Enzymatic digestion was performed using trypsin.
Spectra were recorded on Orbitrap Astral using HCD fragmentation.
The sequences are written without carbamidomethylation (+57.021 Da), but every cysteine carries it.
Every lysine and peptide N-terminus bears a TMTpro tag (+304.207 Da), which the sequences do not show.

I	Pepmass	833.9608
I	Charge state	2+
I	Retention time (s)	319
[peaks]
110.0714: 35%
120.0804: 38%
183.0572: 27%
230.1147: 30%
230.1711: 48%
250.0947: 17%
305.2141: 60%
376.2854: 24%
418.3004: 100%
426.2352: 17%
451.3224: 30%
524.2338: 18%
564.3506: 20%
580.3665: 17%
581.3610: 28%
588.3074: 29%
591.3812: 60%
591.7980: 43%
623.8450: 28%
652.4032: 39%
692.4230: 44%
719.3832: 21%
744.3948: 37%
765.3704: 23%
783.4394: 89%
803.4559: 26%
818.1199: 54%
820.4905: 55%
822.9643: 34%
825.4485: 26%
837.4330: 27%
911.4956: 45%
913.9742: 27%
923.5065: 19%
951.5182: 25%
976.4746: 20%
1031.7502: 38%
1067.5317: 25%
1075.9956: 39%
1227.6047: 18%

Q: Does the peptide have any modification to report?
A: Yes. On the peptide: oxidation on M8.

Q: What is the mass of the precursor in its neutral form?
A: Multiplying (m/z − 1.00728) by 2 gives a neutral mass of 1665.907 Da.

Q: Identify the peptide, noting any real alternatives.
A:
* LYAMQTGM[Oxidation]K (prob. 99%)

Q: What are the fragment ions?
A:
* 451.3224 = y1
* 418.3004 = b1
* 581.3610 = b2
* 652.4032 = b3
* 783.4394 = b4
* 911.4956 = b5
* 591.3812 = y3-CH4SO
* 692.4230 = y4-CH4SO
* 820.4905 = y5-CH4SO
* 825.4485 = precursor-NH3++
* 305.2141 = cleaved tag